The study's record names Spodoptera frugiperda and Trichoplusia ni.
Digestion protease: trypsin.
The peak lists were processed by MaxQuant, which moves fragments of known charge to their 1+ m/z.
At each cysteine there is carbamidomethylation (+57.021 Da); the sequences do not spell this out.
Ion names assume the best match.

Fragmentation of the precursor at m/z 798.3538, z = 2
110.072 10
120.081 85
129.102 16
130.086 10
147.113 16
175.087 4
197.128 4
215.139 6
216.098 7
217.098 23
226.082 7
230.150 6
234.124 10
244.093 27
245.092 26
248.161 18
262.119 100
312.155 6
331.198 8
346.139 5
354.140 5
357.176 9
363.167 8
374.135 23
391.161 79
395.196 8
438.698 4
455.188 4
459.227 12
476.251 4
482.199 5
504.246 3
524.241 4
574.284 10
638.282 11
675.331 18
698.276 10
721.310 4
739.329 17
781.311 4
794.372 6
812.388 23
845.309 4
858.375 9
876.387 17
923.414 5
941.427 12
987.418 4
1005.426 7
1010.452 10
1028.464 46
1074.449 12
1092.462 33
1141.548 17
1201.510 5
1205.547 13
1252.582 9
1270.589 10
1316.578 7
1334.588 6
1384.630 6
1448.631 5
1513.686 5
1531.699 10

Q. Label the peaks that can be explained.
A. 110.07 = imm(H) | 120.08 = imm(F) | 129.10 = y1-H2O | 130.09 = y1-NH3 | 147.11 = y1 | 216.10 = int TN | 226.08 = int NE-H2O | 230.15 = y2-H2O | 234.12 = a2 | 244.09 = int NE | 245.09 = b2-NH3 | 248.16 = y2 | 262.12 = b2 | 331.20 = y3-CH4SO | 354.14 = int SEH | 357.18 = int NEI | 363.17 = a3 | 374.14 = b3-NH3 | 391.16 = b3 | 395.20 = y3 | 438.70 = y7++ | 455.19 = int SEHT | 476.25 = a4 | 482.20 = int EHTN | 504.25 = b4 | 524.24 = y4 | 574.28 = y5-CH4SO | 638.28 = y5 | 675.33 = y6-CH4SO | 739.33 = y6 | 812.39 = y7-CH4SO | 858.38 = y7-H2O | 876.39 = y7 | 941.43 = y8-CH4SO | 987.42 = y8-H2O | 1005.43 = y8 | 1028.46 = y9-CH4SO | 1074.45 = y9-H2O | 1092.46 = y9 | 1141.55 = y10-CH4SO | 1201.51 = b10 | 1205.55 = y10 | 1270.59 = y11-CH4SO | 1316.58 = y11-H2O | 1334.59 = y11 | 1384.63 = y12-CH4SO | 1448.63 = y12

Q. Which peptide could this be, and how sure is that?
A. FNEISEHTNEM(ox)TK - very strong, 99%